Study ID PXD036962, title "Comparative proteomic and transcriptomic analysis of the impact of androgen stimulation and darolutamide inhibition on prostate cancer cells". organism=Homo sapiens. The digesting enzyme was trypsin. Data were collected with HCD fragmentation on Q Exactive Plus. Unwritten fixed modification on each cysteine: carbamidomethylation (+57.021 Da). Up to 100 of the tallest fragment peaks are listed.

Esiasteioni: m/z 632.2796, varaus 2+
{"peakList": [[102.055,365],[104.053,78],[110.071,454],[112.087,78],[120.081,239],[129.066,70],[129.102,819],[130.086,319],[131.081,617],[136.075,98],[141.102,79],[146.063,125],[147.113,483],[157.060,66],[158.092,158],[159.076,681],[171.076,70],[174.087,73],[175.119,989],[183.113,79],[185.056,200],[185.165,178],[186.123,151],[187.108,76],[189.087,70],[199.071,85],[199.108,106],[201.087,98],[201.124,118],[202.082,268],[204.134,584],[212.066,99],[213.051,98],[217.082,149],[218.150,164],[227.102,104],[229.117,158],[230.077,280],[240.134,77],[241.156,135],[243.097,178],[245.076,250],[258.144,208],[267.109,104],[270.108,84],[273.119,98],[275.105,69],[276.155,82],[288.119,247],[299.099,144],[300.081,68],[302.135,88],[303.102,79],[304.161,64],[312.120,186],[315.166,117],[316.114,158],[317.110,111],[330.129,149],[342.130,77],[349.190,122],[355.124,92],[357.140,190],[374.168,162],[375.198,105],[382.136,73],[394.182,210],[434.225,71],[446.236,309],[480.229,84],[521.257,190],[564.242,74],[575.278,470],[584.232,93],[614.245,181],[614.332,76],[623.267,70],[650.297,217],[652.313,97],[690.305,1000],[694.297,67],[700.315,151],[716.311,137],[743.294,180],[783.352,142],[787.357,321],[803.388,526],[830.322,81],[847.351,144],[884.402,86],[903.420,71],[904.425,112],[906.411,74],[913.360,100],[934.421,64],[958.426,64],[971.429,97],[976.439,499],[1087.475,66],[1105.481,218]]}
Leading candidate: (+27.99)-VDSFHESTEGK [90%]
Elemental formula: C53H78N14O22; Calculated monoisotopic mass: 1262.5415 Da; Precursor mass error: +2.5 ppm; Share of listed intensity explained: 32%; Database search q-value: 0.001; Observed mass: 1262.545 Da
Interpreted peaks: y1+ (147.113), y2+ (204.134), y4+ (434.225), y5+ (521.257), y6+ (650.297), y7+ (787.357), y7++ (394.182), y8+ (934.421), b2+ (243.097), b3+ (330.129), b6+ (743.294), b7+ (830.322), y1-H2O+ (129.102), y1-NH3+ (130.086), y2-H2O+ (186.123), y2-NH3+ (187.108), y3-H2O+ (315.166), b3-H2O+ (312.120), b8-H2O+ (913.360), a3+ (302.135), prec-H2O++ (623.267), int. TEG-H2O (270.108), int. TEG (288.119), immonium E (102.055), immonium H (110.071), immonium F (120.081)